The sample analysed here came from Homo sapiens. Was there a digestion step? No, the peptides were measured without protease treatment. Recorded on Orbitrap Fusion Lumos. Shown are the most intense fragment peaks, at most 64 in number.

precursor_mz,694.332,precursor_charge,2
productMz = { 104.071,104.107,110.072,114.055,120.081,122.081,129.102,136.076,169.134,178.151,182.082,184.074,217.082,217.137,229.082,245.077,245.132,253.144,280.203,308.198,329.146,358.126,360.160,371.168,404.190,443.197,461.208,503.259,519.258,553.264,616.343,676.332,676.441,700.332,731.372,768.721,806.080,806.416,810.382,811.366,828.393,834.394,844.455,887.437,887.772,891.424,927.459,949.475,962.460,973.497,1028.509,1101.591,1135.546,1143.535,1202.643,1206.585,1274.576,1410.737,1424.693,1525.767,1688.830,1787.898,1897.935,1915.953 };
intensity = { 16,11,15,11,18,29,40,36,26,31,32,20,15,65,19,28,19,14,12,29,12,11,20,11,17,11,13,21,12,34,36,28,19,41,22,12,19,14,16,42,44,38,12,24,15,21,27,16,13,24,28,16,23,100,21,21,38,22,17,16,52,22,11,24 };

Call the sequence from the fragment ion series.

The uncharged mass of the precursor at m/z 694.332 (2+) is 1386.649 Da.

With water plus a proton (19.018) as the starting point, the y ladder from the C-terminus reads:
y1 182.082: +163.064 = Y
y 553.264: +371.182 = an unread stretch
y 700.332: +147.068 = F
y 828.393: +128.061 = Q
y 927.459: +99.066 = V
y 1028.509: +101.050 = T
y 1143.535: +115.026 = D
y 1274.576: +131.041 = M
Interval from the last y ion to the full peptide (MH+): 113.08 = L/I

b ions, from the N-terminus, starting at a proton (1.007):
b2 245.132: +244.125 = a gap (could be F + P, or L/I + M, in either order)
b3 360.160: +115.028 = D
b4 461.208: +101.048 = T
b 1135.546: +674.338 = an unread stretch
b 1206.585: +71.039 = A
From: last b ion; to: whole peptide (MH+ - H2O); difference: 163.06 = Y

The complement of y 553.264 lies 300.15 from b 1135.546: an unread stretch

Putting the steps together: LMDTVQF[300.15 Da]AY. This is not a full sequence. Read L as L or I.

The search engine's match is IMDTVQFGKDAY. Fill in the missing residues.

300.15: GKD, 300.143 by calculation
The whole peptide comes to 1386.649 Da, against 1386.649 measured.

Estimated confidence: 99%
Peak labels:
120.081 → immonium F
136.076 → immonium Y
182.082 → y1
217.082 → int(DT)
217.137 → a2
245.132 → b2
360.160 → b3
443.197 → b4-H2O
461.208 → b4
553.264 → y5
700.332 → y6
810.382 → y7-H2O
811.366 → y7-NH3
828.393 → y7
927.459 → y8
1028.509 → y9
1135.546 → b10
1143.535 → y10
1206.585 → b11
1274.576 → y11